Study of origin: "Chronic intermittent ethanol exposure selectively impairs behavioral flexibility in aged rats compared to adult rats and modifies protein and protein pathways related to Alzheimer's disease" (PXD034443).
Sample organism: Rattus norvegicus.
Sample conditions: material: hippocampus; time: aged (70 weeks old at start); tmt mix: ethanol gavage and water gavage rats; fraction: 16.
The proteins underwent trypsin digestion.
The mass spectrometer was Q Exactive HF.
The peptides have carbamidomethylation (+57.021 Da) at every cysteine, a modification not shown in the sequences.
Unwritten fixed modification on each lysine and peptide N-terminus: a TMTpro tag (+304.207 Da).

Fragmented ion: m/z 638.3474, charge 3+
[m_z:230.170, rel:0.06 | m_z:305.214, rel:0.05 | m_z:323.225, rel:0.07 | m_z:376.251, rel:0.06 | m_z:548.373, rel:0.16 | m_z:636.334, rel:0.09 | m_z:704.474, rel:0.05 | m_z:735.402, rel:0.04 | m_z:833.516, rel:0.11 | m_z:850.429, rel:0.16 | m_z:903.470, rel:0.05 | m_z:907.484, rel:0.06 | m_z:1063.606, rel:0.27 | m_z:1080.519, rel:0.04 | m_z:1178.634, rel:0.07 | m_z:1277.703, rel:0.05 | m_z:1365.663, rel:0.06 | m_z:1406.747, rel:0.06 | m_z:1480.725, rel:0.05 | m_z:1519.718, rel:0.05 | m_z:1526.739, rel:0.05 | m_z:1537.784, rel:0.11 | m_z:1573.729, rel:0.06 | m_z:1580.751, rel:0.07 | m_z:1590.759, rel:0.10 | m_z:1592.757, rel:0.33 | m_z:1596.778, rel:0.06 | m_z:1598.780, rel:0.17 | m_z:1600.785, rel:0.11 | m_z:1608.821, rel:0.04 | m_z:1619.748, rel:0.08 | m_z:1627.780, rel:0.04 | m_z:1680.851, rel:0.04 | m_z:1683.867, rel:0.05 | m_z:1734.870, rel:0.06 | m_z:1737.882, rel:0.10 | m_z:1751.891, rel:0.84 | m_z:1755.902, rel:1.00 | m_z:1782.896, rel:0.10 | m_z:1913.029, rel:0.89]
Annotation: 548.373 [y2 +PK] | 704.474 [y3 +R] | 833.516 [y4 +E] | 1063.606 [y6 +TE] | 1178.634 [y7 +D] | 1277.703 [y8 +V] | 1406.747 [y9 +E] | 1537.784 [y10 +M] | 376.251 [b1 +A] | 636.334 [b3 +ME] | 735.402 [b4 +V] | 850.429 [b5 +D] | 1080.519 [b7 +TE] | 1365.663 [b9 +ER] | 1913.029 [parent] | 305.214 [whole tag]
Possible identities: {"AMEVDTEERPK": "near certain, 99%"}
PTMs: only the fixed ones | Formula: C69[13C]14H139N17[15N]4O27S | Calculated monoisotopic mass: 1912.0221 Da | Intensity explained: 38% | Cleavages seen: 8 of 10 | Protein's organism: Rattus norvegicus | Observed mass: 1912.020 Da | Stretches of unproven order: T6-E7, P10-K11